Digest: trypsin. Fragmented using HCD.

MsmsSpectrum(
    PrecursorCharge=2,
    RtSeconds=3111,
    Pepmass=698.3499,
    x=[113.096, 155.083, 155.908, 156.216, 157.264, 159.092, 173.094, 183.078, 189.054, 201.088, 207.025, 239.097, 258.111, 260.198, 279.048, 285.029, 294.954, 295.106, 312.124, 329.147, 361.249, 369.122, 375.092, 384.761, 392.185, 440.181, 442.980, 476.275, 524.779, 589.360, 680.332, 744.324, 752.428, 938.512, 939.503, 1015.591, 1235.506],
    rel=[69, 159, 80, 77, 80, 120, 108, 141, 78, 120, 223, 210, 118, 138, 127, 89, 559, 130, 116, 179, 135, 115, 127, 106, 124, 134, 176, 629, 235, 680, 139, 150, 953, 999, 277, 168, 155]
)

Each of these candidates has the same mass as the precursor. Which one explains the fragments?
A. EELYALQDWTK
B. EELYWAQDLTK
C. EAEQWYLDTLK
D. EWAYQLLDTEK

Candidate C, EAEQWYLDTLK. Matched b and y ions: 0 for A, 2 for B, 7 for C and 0 for D.

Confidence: almost certain
Ion assignments:
938.512: y7
752.428: y6
589.360: y5
476.275: y4
524.779: y8-H2O^2
329.147: int AEQ
183.078: b2-H2O
260.198: y2
361.249: y3
440.181: b4-H2O
392.185: int YLD
159.092: W immonium
201.088: b2
258.111: int EQ
312.124: b3-H2O
173.094: a2